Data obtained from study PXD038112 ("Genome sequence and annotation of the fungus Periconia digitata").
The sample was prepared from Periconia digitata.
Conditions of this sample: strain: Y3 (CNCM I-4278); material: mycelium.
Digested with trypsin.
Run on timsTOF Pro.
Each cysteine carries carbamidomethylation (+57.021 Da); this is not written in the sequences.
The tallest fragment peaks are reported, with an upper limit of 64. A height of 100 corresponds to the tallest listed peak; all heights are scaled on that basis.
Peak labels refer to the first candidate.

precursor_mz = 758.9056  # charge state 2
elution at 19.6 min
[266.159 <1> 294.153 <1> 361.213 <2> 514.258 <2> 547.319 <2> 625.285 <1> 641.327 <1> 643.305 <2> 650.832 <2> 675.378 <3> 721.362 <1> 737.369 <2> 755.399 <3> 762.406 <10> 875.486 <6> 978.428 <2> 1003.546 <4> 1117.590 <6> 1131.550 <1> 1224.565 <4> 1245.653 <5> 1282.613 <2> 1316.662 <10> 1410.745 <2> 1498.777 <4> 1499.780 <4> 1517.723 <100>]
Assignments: 361.213 [y3 +VSR]; 547.319 [y5 +SV]; 675.378 [y6 +Q]; 762.406 [y7 +S]; 875.486 [y8 +L]; 1003.546 [y9 +Q]; 1117.590 [y10 +N]; 1245.653 [y11 +Q]; 514.258 [b5]; 755.399 [b7 +QL]; 625.285 [b6-NH3]
Putative peptide: SLAQNQLSQSVVSR
Match probability: 0.99
Mods: none
Theoretical neutral mass: 1515.8005 Da
Precursor error: -2.6 ppm
Matched intensity: 24%
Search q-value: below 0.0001
From protein: Nuclear pore complex protein Nup85 (PDIGIT_LOCUS12805, A0A9W4UR69)
Protein positions: 160-173
Organism: Periconia digitata